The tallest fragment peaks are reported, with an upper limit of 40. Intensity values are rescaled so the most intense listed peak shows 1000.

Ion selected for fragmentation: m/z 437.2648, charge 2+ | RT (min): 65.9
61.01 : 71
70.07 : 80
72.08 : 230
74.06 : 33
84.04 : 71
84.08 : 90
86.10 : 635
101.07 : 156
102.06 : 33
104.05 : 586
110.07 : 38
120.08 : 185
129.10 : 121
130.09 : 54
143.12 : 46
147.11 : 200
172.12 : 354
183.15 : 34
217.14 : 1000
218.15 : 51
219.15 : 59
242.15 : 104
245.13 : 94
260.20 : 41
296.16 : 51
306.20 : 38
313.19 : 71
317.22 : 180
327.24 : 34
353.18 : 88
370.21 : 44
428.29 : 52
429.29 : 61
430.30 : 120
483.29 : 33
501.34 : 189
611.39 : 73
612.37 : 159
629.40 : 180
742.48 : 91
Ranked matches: {"MLQALGLK": "confident"}
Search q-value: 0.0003 | Source protein: Major vault protein (mvp, A0A8C4DMN4) | Residues: 843-850 | Species: Dicentrarchus labrax | Observed mass: 872.515 Da | Residues the ladder does not order: none
Ions assigned:
a2 217.14
immonium L/I 86.10
immonium M 104.05
y1 147.11
y5 501.34
y3 317.22
y6 629.40
y6-17 612.37
immonium Q 101.07
y1-18 129.10
y4 430.30
internal LQ 242.15
b2 245.13
y7 742.48
immonium K-17 84.08
internal LQA 313.19
immonium Q-17 84.04
y1-17 130.09
internal QALG 370.21
y2 260.20

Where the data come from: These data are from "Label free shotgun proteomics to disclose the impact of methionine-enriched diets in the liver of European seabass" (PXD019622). The sample originates from Dicentrarchus labrax. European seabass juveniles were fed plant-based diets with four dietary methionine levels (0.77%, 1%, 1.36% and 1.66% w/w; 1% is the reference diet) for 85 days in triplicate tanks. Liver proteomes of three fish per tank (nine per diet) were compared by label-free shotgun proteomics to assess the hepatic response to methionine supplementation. Sample details: material: liver; time: 85 days of feeding. Proteolysis: trypsin. The measurements were made on Q Exactive.